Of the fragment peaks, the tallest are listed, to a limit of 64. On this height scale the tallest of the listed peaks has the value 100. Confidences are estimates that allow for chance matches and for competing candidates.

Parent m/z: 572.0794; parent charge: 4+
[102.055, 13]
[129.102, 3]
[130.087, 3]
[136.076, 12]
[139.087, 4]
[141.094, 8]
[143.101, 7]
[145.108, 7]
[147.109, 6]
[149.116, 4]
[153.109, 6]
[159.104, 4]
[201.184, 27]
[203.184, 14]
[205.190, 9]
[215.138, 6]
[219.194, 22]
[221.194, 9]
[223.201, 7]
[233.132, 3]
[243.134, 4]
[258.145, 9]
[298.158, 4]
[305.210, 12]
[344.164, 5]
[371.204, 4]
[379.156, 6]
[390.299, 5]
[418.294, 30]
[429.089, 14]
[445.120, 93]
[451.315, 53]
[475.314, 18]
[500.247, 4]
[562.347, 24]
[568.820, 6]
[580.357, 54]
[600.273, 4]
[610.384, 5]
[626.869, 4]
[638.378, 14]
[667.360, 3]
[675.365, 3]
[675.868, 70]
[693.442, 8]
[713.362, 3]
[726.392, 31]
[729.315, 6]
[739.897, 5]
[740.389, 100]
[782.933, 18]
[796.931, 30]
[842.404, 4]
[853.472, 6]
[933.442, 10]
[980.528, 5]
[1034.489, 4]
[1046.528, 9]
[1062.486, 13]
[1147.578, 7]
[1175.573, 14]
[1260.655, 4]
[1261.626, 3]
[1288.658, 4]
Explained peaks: 451.315 y1+; 580.357 y2+; 693.442 y3+; 418.294 b1+; 475.314 b2+; 638.378 b3+; 980.528 b6+; 568.820 b7++; 675.868 b9++; 740.389 b10++; 796.931 b11++; 853.472 b12++; 562.347 y2-H2O+; 667.360 b9-NH3++; 390.299 a1+; 610.384 a3+; 215.138 int. EL-CO; 243.134 int. EL; 371.204 int. DRV; 500.247 int. RVDE; 102.055 immonium E; 136.076 immonium Y; 305.210 intact tag
Peptide: [iTRAQ8plex]-IGYLNDRVDELLEK[iTRAQ8plex] [almost certain]
PTMs: an iTRAQ 8-plex tag on the N-terminus and an iTRAQ 8-plex tag on K14 | Measured neutral mass: 2284.288 Da | Stretches of unproven order: L4-D6, V8-D9

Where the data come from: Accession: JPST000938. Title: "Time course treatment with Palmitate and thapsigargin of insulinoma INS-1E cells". The specimen is from Rattus rattus. The sample: material: INS-1E insulinoma cells; strain: INS-1E. Cleavage enzyme: trypsin. The instrument was LTQ Orbitrap Velos, and the fragmentation method was HCD.